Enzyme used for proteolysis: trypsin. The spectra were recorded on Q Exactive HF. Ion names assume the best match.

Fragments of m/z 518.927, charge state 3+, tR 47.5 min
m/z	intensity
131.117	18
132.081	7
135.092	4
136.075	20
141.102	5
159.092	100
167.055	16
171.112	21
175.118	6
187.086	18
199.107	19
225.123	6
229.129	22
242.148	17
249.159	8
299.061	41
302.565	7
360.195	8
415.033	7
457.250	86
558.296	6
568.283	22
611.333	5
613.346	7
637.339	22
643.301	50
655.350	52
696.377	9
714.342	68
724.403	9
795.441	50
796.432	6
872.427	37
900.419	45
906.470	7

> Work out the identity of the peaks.
175.118 = y(1) | 360.195 = y(4) | 457.250 = y(5) | 229.129 = y(5)++ | 558.296 = y(6) | 655.350 = y(7) | 643.301 = b(5) | 714.342 = b(6) | 900.419 = b(7) | 637.339 = y(7)-H2O | 872.427 = a(7) | 171.112 = int(PT-CO) | 199.107 = int(PT) | 159.092 = immonium W

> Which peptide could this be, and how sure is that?
LREEDAWPTPAGGR - 99%

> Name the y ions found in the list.
y1, y4, y5, y6 and y7.